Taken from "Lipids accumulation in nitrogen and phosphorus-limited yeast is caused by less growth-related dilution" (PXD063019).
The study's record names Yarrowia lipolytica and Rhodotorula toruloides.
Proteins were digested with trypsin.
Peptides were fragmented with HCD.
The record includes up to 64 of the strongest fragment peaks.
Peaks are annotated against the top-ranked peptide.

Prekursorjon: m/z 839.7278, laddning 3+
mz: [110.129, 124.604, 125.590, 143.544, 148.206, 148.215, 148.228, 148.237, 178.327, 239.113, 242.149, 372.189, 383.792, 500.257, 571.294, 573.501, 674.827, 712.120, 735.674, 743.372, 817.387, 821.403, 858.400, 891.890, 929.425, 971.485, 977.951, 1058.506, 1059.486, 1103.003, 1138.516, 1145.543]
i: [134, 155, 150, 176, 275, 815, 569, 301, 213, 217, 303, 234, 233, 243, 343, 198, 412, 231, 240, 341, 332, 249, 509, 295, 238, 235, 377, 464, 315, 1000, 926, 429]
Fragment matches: y4 at 500.257; y5 +A at 571.294; y7 +TA at 743.372; y7²⁺ at 372.189; y8 +D at 858.400; y9 +L at 971.485; y11 +SS at 1145.543; y18²⁺ at 977.951; y19²⁺ +Y at 1059.486; y20²⁺ +S at 1103.003; y21²⁺ +A at 1138.516; b3 +AGI at 242.149; b10 at 1058.506; b18-H2O²⁺ at 929.425; int. HT at 239.113
Potential peptides:
- AGIASYTAHWDAQSSLDTAAHTSR [90%]
Formula: C107H161N33O38 | Theoretical neutral mass: 2516.1680 Da | Cleavages seen: 11 of 23 | Protein: BY PROTMAP: gi|472585002|gb|EMS22577.1| sterol 24-C-methyltransferase [Rhodosporidium toruloides NP11] gi|647400861|emb|CDR46685.1| RHTO0S13e00188g1_1 [Rhodosporidium toruloides] (FGENESH: predicted gene_3.271, A0A0K3C8B6) | Residues: 23-46 | Taxon: Rhodotorula toruloides | Residues the ladder does not order: A1-I3, T7-W10, D11-Q13, T18-A19, H21-R24